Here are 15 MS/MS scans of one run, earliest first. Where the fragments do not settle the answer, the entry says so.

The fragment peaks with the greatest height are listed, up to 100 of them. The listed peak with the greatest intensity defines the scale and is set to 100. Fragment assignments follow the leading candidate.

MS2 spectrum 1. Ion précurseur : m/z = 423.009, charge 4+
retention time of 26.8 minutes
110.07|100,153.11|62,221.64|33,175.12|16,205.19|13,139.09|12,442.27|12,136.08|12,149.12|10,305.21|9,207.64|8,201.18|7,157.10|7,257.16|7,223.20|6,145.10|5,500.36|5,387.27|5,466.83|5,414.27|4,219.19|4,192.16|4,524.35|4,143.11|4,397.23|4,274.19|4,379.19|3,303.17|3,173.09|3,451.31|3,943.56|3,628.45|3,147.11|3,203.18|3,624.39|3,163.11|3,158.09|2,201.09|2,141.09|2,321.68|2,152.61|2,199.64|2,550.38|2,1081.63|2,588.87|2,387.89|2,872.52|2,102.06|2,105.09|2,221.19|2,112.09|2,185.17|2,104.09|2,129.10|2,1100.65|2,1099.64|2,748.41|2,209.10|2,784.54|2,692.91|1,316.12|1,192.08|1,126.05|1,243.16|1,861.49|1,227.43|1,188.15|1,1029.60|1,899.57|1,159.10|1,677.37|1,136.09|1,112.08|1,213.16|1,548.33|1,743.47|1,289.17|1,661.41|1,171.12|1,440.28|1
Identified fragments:
110.07 Imm-H
221.64 b1^2
175.12 y1
442.27 b1
257.16 b2^2
500.36 y4
387.27 y3
466.83 y5^2
414.27 a1
524.35 y6^2
397.23 b5^3
274.19 y2
379.19 b4^2
173.09 int. AE-28
624.39 y8^2
158.09 y1-17
201.09 int. AE
321.68 b3^2
588.87 y7^2
102.06 Imm-E
112.09 Imm-R-17
185.17 int. IV-28
748.41 int. AEDK[+304.2054]
316.12 int. AED
677.37 int. EDK[+304.2054]
213.16 int. IV
Hits:
  [+304.2054]-HAEDK[+304.2054]LIVR [99%]
Mods: an iTRAQ 8-plex tag on the N-terminus and an iTRAQ 8-plex tag on K5
Monoisotopic mass: 1688.0195 Da
Measured neutral mass: 1688.007 Da
Order taken from the database: none

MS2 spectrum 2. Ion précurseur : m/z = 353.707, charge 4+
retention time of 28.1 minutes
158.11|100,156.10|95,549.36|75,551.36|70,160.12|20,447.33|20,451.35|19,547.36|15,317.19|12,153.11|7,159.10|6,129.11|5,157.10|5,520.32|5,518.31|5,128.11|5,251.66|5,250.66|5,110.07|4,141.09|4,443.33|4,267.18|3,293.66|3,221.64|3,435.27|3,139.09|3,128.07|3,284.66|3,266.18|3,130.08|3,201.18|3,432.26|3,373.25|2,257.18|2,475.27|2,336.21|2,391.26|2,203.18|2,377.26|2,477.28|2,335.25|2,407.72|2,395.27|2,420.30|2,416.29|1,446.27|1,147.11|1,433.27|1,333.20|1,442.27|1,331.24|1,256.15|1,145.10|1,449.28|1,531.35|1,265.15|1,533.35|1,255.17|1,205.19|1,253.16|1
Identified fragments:
110.07 Imm-H
293.66 b3^2
221.64 b1^2
284.66 b3-18^2
407.72 b5^2
442.27 b1
256.15 b2-18^2
Hits:
  [+304.2054]-HSGIDFK[+304.2054] [75%]
Measured neutral mass: 1410.799 Da

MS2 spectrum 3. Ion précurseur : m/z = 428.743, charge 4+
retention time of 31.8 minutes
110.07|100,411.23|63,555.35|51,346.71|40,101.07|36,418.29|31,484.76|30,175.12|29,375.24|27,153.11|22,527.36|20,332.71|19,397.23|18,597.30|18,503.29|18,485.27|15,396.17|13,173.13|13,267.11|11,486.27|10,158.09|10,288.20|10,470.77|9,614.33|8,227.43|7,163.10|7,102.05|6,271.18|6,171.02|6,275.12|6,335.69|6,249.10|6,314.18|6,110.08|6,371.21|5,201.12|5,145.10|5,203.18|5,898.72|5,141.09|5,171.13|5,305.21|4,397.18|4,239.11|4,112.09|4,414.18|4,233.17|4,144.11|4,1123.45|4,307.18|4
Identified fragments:
110.07 Imm-H
411.23 b4^2
555.35 b2
346.71 b3^2
101.07 Imm-Q
418.29 b1
484.76 b5^2
175.12 y1
375.24 y3
527.36 a2
503.29 y4
173.13 int. SL-28
267.11 int. HE
486.27 y4-17
158.09 y1-17
288.20 y2
614.33 y5-17
102.05 Imm-E
271.18 y2-17
275.12 int. HH
249.10 int. HE-18
201.12 int. SL
239.11 int. HE-28
112.09 Imm-R-17
307.18 y5-18^2
Hits:
  [+304.2054]-LHHEFLQQSLR [99%]
Mods: an iTRAQ 8-plex tag on the N-terminus
Monoisotopic mass: 1710.9472 Da
Measured neutral mass: 1710.943 Da
Order taken from the database: L6-Q7

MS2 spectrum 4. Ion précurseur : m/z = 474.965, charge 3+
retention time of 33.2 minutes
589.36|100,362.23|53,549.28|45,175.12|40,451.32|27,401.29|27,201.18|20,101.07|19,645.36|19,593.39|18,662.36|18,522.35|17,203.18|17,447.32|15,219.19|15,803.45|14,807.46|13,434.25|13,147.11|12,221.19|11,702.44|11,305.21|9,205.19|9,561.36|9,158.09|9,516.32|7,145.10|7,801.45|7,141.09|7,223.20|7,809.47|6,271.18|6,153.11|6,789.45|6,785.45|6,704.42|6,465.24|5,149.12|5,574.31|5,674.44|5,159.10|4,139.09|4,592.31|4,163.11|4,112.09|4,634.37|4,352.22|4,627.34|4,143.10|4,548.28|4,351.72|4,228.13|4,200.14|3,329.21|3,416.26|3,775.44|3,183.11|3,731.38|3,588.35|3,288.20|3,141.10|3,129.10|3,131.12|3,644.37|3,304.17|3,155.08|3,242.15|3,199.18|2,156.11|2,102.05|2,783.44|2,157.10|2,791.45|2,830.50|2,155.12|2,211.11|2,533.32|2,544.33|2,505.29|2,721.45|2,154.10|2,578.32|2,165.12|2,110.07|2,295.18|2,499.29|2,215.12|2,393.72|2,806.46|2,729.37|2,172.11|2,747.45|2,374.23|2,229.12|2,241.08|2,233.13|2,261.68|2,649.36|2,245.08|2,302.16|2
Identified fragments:
589.36 b3
362.23 b1
451.32 y1
101.07 Imm-Q
593.39 y3
522.35 y2
447.32 a2
702.44 b4
305.21 cleaved tag
561.36 a3
704.42 y4-17
674.44 a4
830.50 b5
261.68 y2^2
Hits:
  [+304.2054]-GLNIQAAK[+304.2054] [99%]
Mods: an iTRAQ 8-plex tag on the N-terminus and an iTRAQ 8-plex tag on K8
Monoisotopic mass: 1421.8816 Da
Measured neutral mass: 1421.873 Da
Order taken from the database: L2-N3

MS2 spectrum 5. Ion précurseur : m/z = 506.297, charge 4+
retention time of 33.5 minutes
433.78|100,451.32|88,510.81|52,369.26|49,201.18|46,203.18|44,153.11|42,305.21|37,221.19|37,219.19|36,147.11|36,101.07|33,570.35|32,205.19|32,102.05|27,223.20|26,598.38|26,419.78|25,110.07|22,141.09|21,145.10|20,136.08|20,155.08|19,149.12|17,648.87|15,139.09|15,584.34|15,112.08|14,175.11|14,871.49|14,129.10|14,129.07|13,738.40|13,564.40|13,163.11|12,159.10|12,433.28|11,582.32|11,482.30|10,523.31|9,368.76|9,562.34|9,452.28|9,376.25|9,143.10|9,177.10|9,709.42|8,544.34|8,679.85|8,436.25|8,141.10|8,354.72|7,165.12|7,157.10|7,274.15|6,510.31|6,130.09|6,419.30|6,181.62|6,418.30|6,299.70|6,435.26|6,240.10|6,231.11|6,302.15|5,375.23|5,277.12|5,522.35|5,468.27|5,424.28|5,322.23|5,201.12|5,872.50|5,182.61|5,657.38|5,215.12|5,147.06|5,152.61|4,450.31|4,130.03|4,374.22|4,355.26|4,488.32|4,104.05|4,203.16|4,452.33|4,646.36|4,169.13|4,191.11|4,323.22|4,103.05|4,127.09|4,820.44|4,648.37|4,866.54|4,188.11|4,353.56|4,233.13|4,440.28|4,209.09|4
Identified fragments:
433.78 b2^2
451.32 y1
510.81 b4^2
369.26 b1^2
305.21 cleaved tag
101.07 Imm-Q
102.05 Imm-E
598.38 y2
648.87 b6^2
584.34 b5^2
482.30 b3^2
709.42 y3-17
299.70 y2^2
866.54 b2
Hits:
  [+304.2054]-K[+304.2054]EPGFEQFK[+304.2054] [99%]
Mods: an iTRAQ 8-plex tag on the N-terminus, an iTRAQ 8-plex tag on K1 and an iTRAQ 8-plex tag on K9
Monoisotopic mass: 2021.1714 Da
Measured neutral mass: 2021.159 Da
Order taken from the database: none

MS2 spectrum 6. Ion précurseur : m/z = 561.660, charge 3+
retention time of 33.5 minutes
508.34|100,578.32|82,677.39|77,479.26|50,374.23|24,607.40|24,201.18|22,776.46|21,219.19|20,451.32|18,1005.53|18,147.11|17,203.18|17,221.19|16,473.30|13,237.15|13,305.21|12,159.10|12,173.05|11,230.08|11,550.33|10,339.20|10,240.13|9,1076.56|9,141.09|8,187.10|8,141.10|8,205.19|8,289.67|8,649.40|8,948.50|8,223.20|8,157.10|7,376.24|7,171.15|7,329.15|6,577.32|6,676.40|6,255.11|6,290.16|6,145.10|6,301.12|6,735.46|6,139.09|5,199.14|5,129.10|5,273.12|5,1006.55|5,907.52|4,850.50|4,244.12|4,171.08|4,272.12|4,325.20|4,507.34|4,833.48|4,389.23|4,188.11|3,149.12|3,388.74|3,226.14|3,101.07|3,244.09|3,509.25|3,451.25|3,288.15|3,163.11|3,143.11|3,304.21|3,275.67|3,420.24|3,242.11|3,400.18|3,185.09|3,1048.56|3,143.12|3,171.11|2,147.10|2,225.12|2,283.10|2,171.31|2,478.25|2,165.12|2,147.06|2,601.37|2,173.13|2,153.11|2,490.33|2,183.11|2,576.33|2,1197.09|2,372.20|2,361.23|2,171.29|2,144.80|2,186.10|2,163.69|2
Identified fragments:
508.34 y2
677.39 b3
607.40 y3
776.46 b4
451.32 y1
1005.53 b7
230.08 int. GDG
1076.56 b8
649.40 a3
948.50 b6
329.15 int. VGDG
735.46 y5
907.52 y7
850.50 y6
272.12 int. VGD
833.48 b5
244.09 int. DGA
304.21 y3^2
490.33 y2-18
Hits:
  [+304.2054]-C[+57.0215]VLVGDGAVGK[+304.2054] [85%]
  [+304.2054]-C[+57.0215]LVVGDGAVGK[+304.2054] [15%]
The order of two neighbouring residues is in doubt.
Mods: an iTRAQ 8-plex tag on the N-terminus, carbamidomethylation on C1 and an iTRAQ 8-plex tag on K11
Monoisotopic mass: 1681.9647 Da
Measured neutral mass: 1681.958 Da
Order taken from the database: C1-L3

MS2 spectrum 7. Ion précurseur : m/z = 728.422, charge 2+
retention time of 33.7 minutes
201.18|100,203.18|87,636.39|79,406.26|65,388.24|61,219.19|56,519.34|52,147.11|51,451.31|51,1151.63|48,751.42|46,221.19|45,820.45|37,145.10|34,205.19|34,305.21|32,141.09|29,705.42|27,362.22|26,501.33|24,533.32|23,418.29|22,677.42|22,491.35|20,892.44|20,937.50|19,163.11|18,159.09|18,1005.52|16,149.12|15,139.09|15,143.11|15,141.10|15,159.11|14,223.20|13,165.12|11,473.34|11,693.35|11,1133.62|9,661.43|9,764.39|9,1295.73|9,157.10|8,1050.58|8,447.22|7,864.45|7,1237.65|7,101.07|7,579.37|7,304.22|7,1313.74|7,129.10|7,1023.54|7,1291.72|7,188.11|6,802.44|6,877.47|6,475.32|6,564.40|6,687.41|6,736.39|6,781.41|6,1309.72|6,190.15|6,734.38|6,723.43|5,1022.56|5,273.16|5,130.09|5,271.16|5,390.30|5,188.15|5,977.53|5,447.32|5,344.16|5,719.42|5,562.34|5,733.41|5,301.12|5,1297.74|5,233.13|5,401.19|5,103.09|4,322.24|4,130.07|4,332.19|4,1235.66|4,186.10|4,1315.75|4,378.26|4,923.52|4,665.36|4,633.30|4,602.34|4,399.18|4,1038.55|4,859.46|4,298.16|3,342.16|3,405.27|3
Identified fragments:
451.31 y1
305.21 cleaved tag
533.32 b2
418.29 b1
892.44 b5
1005.52 b6
693.35 b3
764.39 b4
864.45 a5
101.07 Imm-Q
564.40 y2
736.39 a4
390.30 a1
977.53 a6
719.42 parent-18^2
923.52 y5
665.36 a3
1038.55 y6
Hits:
  [+304.2054]-LDC[+57.0215]AQLK[+304.2054] [90%]
Mods: an iTRAQ 8-plex tag on the N-terminus, carbamidomethylation on C3 and an iTRAQ 8-plex tag on K7
Monoisotopic mass: 1454.8377 Da
Measured neutral mass: 1454.829 Da
Order taken from the database: none

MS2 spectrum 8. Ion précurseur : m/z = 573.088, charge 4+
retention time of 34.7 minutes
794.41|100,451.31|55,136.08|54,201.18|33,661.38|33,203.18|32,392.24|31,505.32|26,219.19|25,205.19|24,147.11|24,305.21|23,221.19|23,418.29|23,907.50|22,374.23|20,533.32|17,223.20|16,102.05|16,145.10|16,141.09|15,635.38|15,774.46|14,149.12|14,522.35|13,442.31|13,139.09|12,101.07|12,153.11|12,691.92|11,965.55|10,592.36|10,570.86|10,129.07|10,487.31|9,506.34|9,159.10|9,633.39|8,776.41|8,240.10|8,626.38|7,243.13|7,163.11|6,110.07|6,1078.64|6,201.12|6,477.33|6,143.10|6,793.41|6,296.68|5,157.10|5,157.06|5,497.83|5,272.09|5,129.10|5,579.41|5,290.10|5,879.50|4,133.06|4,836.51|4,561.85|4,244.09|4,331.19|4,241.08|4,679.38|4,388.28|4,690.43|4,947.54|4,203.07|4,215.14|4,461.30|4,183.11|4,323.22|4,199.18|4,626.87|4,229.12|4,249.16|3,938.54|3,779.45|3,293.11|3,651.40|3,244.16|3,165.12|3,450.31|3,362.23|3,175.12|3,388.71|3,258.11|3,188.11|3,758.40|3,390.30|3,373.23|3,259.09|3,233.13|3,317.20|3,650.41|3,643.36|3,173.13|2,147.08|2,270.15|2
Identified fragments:
794.41 b5
451.31 y1
661.38 b4-18
392.24 b1
505.32 b2
305.21 cleaved tag
907.50 b6
102.05 Imm-E
635.38 y5^2
442.31 y2^2
101.07 Imm-Q
691.92 y6^2
592.36 b3
570.86 y4^2
487.31 b2-18
506.34 y3^2
776.41 b5-18
626.38 y5-18^2
477.33 a2
497.83 y3-17^2
879.50 a6
561.85 y4-18^2
679.38 b4
626.87 y5-17^2
Hits:
  [+304.2054]-SLSSDIIEEQK[+304.2054]K[+304.2054] [99%]
Mods: an iTRAQ 8-plex tag on the N-terminus, an iTRAQ 8-plex tag on K11 and an iTRAQ 8-plex tag on K12
Monoisotopic mass: 2288.3356 Da
Measured neutral mass: 2288.323 Da
Order taken from the database: none

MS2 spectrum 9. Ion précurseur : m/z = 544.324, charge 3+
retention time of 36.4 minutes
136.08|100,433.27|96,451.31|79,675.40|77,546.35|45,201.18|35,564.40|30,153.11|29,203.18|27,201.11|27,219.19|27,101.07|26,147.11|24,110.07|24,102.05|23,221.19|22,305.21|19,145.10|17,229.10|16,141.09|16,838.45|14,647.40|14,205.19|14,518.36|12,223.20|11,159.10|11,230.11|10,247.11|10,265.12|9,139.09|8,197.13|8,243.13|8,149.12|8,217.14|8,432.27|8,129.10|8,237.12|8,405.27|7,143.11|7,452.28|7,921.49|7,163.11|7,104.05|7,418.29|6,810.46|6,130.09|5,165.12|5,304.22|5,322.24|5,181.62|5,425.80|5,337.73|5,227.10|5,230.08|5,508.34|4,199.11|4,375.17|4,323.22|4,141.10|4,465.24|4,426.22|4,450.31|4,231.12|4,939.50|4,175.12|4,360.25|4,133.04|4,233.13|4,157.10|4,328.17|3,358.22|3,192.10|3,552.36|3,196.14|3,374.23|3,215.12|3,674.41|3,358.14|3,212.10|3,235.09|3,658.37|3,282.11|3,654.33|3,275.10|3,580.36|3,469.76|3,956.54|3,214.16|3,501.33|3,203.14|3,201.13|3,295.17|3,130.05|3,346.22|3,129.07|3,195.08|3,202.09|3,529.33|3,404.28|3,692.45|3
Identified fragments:
136.08 Imm-Y
433.27 b1
451.31 y1
675.40 b3
546.35 b2
564.40 y2
101.07 Imm-Q
102.05 Imm-E
305.21 cleaved tag
838.45 b4
647.40 a3
518.36 a2
230.11 int. TQ
265.12 int. YT
243.13 int. LE
237.12 int. YT-28
405.27 a1
921.49 b5-18
810.46 a4
939.50 b5
212.10 int. TQ-18
658.37 b3-17
529.33 b2-17
692.45 y3
Hits:
  [+304.2054]-QLEYTQLK[+304.2054] [99%]
Mods: an iTRAQ 8-plex tag on the N-terminus and an iTRAQ 8-plex tag on K8
Monoisotopic mass: 1629.9551 Da
Measured neutral mass: 1629.950 Da
Order taken from the database: none

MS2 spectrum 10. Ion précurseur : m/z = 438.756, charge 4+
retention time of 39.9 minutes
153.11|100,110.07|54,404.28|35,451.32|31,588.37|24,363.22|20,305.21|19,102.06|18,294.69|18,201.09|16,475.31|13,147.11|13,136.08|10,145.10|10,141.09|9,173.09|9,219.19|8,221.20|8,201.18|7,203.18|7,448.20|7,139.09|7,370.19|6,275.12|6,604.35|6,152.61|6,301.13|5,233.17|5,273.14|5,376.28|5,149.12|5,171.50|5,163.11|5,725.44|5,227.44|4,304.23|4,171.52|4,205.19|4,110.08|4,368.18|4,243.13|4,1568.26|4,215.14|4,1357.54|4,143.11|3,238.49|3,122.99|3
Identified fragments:
110.07 Imm-H
404.28 b1
451.32 y1
588.37 y2
363.22 y3^2
305.21 cleaved tag
102.06 Imm-E
294.69 y2^2
475.31 b2
136.08 Imm-Y
448.20 int. FYH
604.35 b3
376.28 a1
725.44 y3
Hits:
  [+304.2054]-VAELFYHHK[+304.2054] [99%]
Mods: an iTRAQ 8-plex tag on the N-terminus and an iTRAQ 8-plex tag on K9
Monoisotopic mass: 1750.9980 Da
Measured neutral mass: 1750.995 Da
Order taken from the database: L4-Y6

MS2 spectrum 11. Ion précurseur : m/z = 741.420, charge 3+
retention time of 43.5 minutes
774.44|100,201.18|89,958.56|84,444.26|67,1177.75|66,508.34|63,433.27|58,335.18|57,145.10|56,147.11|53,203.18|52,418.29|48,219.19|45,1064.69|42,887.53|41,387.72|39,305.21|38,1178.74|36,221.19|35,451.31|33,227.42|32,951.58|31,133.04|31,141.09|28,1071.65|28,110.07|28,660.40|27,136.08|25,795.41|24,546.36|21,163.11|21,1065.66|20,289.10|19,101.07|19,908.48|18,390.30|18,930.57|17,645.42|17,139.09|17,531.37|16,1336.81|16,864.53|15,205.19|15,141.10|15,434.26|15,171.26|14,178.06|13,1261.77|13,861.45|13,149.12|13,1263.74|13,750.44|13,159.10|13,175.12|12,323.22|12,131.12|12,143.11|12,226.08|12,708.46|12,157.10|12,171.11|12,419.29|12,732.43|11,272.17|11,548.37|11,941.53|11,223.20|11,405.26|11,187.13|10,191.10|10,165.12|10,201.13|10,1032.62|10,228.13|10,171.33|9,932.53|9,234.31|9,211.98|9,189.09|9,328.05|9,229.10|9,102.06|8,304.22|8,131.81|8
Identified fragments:
774.44 b4
958.56 b6
508.34 y2
433.27 b1
887.53 b5
305.21 cleaved tag
451.31 y1
133.04 Imm-C(cam)
1071.65 b7
660.40 b3
546.36 b2
101.07 Imm-Q
750.44 y4
732.43 y4-18
941.53 b6-17
Hits:
  [+304.2054]-QLNNLALLC[+57.0215]QNQGK[+304.2054] [99%]
Mods: an iTRAQ 8-plex tag on the N-terminus, carbamidomethylation on C9 and an iTRAQ 8-plex tag on K14
Monoisotopic mass: 2221.2462 Da
Measured neutral mass: 2221.238 Da
Order taken from the database: L8-Q10, N11-Q12

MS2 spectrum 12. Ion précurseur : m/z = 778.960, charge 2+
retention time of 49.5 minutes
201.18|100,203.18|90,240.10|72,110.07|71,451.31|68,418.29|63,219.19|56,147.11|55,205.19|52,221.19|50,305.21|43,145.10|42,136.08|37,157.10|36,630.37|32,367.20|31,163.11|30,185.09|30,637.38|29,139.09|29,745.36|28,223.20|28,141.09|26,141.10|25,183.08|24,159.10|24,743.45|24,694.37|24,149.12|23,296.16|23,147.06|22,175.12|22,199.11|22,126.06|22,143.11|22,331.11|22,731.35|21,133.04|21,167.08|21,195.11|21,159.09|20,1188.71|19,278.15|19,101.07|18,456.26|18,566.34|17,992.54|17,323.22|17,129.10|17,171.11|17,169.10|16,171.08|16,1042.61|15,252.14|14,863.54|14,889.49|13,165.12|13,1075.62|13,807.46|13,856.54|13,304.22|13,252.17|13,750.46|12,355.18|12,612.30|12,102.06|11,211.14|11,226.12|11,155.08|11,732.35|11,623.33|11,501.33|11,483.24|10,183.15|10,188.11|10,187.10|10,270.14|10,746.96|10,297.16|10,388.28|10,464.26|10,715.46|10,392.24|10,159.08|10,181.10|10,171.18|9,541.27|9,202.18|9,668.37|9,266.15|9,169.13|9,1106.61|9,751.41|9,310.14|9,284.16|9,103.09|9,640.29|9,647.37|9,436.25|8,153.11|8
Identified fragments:
451.31 y1
418.29 b1
305.21 cleaved tag
630.37 b3-64
637.38 y3
743.45 b4-64
694.37 b3
566.34 y2
863.54 y5
1075.62 y7-64
807.46 b4
750.46 y4
102.06 Imm-E
501.33 b2-64
746.96 parent-64^2
1106.61 b7
Hits:
  [+304.2054]-LM[+15.9949]EILADK[+304.2054] [90%]
Mods: an iTRAQ 8-plex tag on the N-terminus, oxidation on M2 and an iTRAQ 8-plex tag on K8
Monoisotopic mass: 1555.9105 Da
Measured neutral mass: 1555.905 Da
Order taken from the database: M2-E3

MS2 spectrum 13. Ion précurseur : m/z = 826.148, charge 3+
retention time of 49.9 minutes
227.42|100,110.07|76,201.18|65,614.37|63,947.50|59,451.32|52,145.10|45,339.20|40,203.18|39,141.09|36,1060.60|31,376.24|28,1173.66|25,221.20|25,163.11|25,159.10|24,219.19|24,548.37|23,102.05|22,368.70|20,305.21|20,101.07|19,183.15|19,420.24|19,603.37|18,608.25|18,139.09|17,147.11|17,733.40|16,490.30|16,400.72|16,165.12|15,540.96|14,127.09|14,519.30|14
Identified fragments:
110.07 Imm-H
614.37 y2
947.50 b7
451.32 y1
1060.60 b8
376.24 b1
1173.66 b9
102.05 Imm-E
305.21 cleaved tag
101.07 Imm-Q
603.37 b3
490.30 b2
Hits:
  [+304.2054]-ANLGGTEILTPLQHIYK[+304.2054] [99%]
Mods: an iTRAQ 8-plex tag on the N-terminus and an iTRAQ 8-plex tag on K17
Monoisotopic mass: 2475.4311 Da
Measured neutral mass: 2475.422 Da
Order taken from the database: G4-E7, T10-I15

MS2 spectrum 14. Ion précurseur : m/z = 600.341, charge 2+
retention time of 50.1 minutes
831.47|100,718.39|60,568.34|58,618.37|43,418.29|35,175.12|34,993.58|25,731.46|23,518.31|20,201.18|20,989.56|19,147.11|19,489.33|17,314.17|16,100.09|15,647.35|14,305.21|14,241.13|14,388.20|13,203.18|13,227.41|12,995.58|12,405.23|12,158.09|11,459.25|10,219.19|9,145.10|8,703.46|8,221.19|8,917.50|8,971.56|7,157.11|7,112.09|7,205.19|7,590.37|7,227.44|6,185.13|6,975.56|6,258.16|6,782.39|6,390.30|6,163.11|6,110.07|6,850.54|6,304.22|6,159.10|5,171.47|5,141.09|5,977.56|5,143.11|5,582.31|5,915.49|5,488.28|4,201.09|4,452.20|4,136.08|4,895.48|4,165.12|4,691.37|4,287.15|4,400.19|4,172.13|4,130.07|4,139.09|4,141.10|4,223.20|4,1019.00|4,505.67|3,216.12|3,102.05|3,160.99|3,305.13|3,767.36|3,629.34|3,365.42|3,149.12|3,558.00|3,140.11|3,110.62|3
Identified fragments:
718.39 y6-64
568.34 parent-64^2
618.37 b3
418.29 b1
175.12 y1
731.46 b4
518.31 y4-64
489.33 b2
314.17 int. AEI
647.35 y5-64
405.23 y3-64
158.09 y1-17
157.11 y1-18
112.09 Imm-R-17
590.37 a3
258.16 y2-64
782.39 y6
390.30 a1
582.31 y4
452.20 y3-17
102.05 Imm-E
305.13 y2-17
Hits:
  [+304.2054]-IAEIFM[+15.9949]R [95%]
Mods: an iTRAQ 8-plex tag on the N-terminus and oxidation on M6
Monoisotopic mass: 1198.6687 Da
Measured neutral mass: 1198.667 Da
Order taken from the database: F5-M6

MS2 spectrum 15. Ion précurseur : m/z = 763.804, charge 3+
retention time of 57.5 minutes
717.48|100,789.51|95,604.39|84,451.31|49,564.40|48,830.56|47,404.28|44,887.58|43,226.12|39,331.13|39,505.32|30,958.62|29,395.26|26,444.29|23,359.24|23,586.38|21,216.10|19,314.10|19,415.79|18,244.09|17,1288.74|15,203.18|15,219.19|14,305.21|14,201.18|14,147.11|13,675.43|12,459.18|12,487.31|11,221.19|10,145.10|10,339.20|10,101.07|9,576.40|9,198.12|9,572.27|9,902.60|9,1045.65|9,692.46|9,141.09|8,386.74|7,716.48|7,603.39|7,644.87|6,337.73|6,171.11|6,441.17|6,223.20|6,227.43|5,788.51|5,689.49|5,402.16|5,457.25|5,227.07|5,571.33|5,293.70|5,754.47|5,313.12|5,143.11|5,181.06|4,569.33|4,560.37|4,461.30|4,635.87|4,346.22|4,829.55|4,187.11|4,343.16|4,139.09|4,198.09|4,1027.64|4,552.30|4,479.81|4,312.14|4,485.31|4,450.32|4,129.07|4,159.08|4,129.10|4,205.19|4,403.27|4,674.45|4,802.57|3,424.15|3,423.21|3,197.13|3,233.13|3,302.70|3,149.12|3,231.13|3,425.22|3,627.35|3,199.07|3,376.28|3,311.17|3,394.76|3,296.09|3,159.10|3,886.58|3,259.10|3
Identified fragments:
717.48 b4
789.51 y4
604.39 b3
451.31 y1
564.40 y2
830.56 b5
404.28 b1
887.58 b6
226.12 int. PQ
331.13 int. SQD
505.32 b2
958.62 b7
395.26 y4^2
586.38 b3-18
216.10 int. SQ
244.09 int. QD
1288.74 b10
305.21 cleaved tag
675.43 y3-17
487.31 b2-18
339.20 int. IPQ
101.07 Imm-Q
576.40 a3
198.12 int. PQ-28
902.60 y5
1045.65 b8
692.46 y3
386.74 y4-17^2
171.11 int. LG
689.49 a4
402.16 int. ASQD
343.16 int. QDV
198.09 int. SQ-18
1027.64 b8-18
129.07 int. GA
159.08 int. AS
674.45 y3-18
802.57 a5
376.28 a1
Hits:
  [+304.2054]-VTVILGASQDVIPQLK[+304.2054] [99%]
Mods: an iTRAQ 8-plex tag on the N-terminus and an iTRAQ 8-plex tag on K16
Monoisotopic mass: 2288.3929 Da
Measured neutral mass: 2288.390 Da
Order taken from the database: Q9-D10

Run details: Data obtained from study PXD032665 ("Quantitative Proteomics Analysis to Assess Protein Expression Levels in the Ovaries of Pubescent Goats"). The sample under study is from Capra hircus. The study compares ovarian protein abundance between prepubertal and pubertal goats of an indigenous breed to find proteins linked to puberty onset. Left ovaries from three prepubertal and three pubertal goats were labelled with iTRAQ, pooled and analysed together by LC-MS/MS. Recorded for this sample: strain: Anhui white goat; material: ovary; itraq mix: prepubertal and pubertal ovaries. The sample was digested using trypsin. Spectra from Q Exactive HF.